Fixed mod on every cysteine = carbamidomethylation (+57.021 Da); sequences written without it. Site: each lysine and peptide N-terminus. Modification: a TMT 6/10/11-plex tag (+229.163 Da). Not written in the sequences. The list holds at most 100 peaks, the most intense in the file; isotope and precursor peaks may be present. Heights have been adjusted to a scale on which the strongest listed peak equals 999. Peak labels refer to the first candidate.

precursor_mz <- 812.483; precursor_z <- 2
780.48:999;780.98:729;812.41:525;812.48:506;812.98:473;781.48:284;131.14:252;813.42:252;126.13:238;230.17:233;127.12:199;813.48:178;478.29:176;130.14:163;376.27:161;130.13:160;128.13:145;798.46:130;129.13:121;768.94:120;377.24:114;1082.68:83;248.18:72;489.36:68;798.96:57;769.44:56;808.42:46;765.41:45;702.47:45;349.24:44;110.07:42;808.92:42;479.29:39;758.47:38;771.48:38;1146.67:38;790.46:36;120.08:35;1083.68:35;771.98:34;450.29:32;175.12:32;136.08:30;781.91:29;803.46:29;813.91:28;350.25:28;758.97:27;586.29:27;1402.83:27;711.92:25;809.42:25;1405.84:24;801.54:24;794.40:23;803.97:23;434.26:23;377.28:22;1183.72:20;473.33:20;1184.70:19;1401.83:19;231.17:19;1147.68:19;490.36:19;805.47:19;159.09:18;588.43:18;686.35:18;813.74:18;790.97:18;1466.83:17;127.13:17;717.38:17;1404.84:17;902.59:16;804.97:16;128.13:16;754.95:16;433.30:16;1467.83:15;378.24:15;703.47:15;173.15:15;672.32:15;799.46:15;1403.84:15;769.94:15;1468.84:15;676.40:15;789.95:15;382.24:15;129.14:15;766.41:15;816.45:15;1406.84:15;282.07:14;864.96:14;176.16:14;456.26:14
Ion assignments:
imm F	120.08
reporter	126.13
reporter	127.12
reporter	127.13
reporter	128.13
reporter	128.13
reporter	129.13
reporter	129.14
reporter	130.13
reporter	130.14
reporter	131.14
tag ion	230.17
tag ion 13C	231.17
a1	349.24
y1	376.27
b1	377.24
y1 13C	377.28
b1 13C	378.24
a2	450.29
b2	478.29
b2 13C	479.29
y2	489.36
y2 13C	490.36
y3	588.43
y4	702.47
y4 13C	703.47
parent-CH4SO^2+	780.48
parent-CH4SO^2+ 13C	780.98
parent-CH4SO^2+ 13C2	781.48
y5	801.54
parent-NH3^2+	803.97
parent^2+	812.48
parent^2+ 13C	812.98
parent^2+ 13C2	813.48
y6	902.59
y8-CH4SO	1082.68
y8-CH4SO 13C	1083.68
y8	1146.67
y8 13C	1147.68
y9-CH4SO	1183.72
Best match: FTPM[Oxidation]TVNVLK
Certainty: 0.99
Other candidates: none found
Matched intensity: 71%; Cleavages seen: 8 of 9; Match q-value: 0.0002; Neutral mass: 1622.951 Da; Order not fixed by the main ion series: P3-M4

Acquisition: The origin of the sample is Oceanidesulfovibrio marinus. Sample details: run type: fraction series; strain: CS1; material: cells. The proteins underwent trypsin digestion. Mass spectrometer Q Exactive Plus, fragmentation HCD.